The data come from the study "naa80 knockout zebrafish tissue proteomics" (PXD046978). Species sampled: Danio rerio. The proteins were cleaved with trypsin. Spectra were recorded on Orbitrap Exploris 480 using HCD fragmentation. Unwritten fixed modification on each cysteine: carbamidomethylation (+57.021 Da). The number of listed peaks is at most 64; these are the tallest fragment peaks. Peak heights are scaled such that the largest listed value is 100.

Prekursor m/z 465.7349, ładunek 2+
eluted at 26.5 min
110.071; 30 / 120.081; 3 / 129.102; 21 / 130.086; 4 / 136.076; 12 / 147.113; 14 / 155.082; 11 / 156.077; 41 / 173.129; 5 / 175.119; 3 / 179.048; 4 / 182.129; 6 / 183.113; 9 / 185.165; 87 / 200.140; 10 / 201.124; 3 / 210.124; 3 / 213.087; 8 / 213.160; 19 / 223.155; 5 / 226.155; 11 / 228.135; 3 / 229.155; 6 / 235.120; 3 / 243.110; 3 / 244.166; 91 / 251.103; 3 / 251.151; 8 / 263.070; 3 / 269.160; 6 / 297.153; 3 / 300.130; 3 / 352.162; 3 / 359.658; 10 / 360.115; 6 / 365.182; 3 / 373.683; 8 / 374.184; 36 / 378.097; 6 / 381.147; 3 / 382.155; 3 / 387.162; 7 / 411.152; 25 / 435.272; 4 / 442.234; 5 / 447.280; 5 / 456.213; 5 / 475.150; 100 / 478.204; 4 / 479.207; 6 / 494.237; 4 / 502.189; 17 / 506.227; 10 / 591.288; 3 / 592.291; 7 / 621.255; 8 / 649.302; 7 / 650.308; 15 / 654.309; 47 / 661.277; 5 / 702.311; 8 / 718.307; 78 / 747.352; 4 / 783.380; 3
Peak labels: {"y1-H2O": 129.102, "y1-NH3": 130.086, "y1": 147.113, "a2": 185.165, "b2": 213.160, "y2-H2O": 226.155, "y2": 244.166, "y6^2": 359.658, "int. DM[+15.9949]D": 378.097, "int. PDM[+15.9949]D": 475.150, "y4": 506.227, "y5": 621.255, "y6-CH4SO": 654.309, "y6": 718.307}
Match: LVPDM[+15.9949]DPK 98%
Chemical formula: C40H67N9O14S
Share of listed intensity explained: 56%
Bond coverage: 5 of 7
Source protein: Cytosolic non-specific dipeptidase isoform X1 (cndp2, A0AC58HXJ6)
Location: 344-351
Species: Danio rerio